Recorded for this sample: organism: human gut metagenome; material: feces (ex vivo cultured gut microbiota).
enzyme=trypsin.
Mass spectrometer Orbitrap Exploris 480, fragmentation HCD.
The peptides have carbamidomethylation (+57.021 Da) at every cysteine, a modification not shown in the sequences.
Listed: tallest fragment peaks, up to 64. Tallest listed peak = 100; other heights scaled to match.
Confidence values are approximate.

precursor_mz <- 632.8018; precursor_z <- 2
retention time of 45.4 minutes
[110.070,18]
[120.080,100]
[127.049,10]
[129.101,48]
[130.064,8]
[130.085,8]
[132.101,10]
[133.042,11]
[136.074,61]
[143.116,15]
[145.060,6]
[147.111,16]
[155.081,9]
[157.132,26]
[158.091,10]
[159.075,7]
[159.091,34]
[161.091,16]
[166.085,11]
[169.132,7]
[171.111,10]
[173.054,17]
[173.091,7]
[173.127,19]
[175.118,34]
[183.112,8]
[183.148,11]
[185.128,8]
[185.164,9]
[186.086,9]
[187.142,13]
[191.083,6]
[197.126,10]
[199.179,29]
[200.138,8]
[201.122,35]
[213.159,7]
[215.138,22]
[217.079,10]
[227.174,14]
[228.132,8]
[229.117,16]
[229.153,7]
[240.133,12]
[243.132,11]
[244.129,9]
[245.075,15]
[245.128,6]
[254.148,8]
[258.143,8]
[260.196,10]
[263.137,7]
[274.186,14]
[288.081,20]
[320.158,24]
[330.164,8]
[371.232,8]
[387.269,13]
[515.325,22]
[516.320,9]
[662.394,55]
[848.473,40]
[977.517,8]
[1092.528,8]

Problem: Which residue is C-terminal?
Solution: The residue is arginine (R).

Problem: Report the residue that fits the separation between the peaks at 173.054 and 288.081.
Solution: The gap comes to 115.027. The residue that fits is aspartate (D), residue mass 115.027.

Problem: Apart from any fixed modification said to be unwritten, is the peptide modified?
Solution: No, there is none to report.

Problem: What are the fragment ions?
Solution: imm F (120.080), a2 (145.060), y1-NH3 (158.091), imm W (159.091), b2 (173.054), y1 (175.118), y2 (274.186), b3 (288.081), y3 (387.269), y4 (515.325), y5 (662.394), y6 (848.473), y7 (977.517)

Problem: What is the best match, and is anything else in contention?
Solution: GDDEWFQIVR
Estimated confidence: 99%

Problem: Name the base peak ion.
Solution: Ion imm F is the peak at m/z 120.080: the immonium ion of phenylalanine.

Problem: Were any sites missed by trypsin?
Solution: Count: 0.